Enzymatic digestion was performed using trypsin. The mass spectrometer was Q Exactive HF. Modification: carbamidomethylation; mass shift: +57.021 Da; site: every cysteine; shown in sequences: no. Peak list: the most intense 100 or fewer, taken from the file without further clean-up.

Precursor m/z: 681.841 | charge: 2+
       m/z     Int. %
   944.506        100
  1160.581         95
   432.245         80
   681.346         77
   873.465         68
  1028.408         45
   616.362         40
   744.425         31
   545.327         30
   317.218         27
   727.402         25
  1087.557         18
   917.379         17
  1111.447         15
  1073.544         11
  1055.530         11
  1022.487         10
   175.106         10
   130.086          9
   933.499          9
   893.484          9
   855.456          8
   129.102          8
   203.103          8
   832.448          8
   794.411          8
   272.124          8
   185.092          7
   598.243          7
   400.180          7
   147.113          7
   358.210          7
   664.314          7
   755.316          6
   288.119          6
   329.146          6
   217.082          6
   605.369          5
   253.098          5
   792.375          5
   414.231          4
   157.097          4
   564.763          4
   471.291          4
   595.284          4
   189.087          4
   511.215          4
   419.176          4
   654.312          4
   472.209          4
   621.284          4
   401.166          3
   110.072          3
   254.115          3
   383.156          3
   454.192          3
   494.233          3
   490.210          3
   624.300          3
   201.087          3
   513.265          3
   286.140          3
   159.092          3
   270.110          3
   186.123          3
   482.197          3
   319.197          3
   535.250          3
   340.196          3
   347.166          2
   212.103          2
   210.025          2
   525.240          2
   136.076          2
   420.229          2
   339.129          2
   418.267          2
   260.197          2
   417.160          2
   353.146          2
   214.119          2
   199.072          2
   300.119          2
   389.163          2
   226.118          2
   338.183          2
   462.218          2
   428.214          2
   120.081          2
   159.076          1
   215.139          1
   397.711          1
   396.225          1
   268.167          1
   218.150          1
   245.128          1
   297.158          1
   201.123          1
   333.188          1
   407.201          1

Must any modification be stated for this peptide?
Yes, the peptide is modified: deamidation on N10.

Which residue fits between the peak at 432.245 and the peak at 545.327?
The interval measures 113.082 and matches leucine or isoleucine (L/I), residue mass 113.084.

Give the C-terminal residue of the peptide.
It is lysine (K).

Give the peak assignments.
| m/z | ion |
|---|---|
| 147.113 | y1+ +K |
| 260.197 | y2+ +L |
| 317.218 | y3+ +G |
| 432.245 | y4+ +N[Deamidated] |
| 545.327 | y5+ +I |
| 616.362 | y6+ +A |
| 744.425 | y7+ +Q |
| 873.465 | y8+ +E |
| 944.506 | y9+ +A |
| 1073.544 | y10+ +E |
| 1160.581 | y11+ +S |
| 203.103 | b2+ +TT |
| 419.176 | b4+ +SE |
| 490.210 | b5+ +A |
| 129.102 | y1-H2O+ |
| 130.086 | y1-NH3+ |
| 414.231 | y4-H2O+ |
| 727.402 | y7-NH3+ |
| 855.456 | y8-H2O+ |
| 1055.530 | y10-H2O+ |
| 185.092 | b2-H2O+ |
| 272.124 | b3-H2O+ |
| 401.166 | b4-H2O+ |
| 472.209 | b5-H2O+ |
| 175.106 | a2+ |
| 462.218 | a5+ |
| 189.087 | TS internal |
| 199.072 | SE-H2O internal |
| 201.087 | EA internal |
| 217.082 | SE internal |
| 270.110 | SEA-H2O internal |
| 286.140 | IN[Deamidated]G internal |
| 288.119 | SEA internal |
| 329.146 | AEQ internal |
| 389.163 | TSEA internal |
| 400.180 | AEQA internal |
| 417.160 | SEAE internal |
| 428.214 | QAIN[Deamidated] internal |

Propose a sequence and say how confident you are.
TTSEAEQAIN[Deamidated]GLK
Match confidence: confident

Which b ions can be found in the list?
b2, b4 and b5.

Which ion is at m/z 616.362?
The ion y6+ accounts for m/z 616.362: the last 6 residues (AINGLK), charge 1+.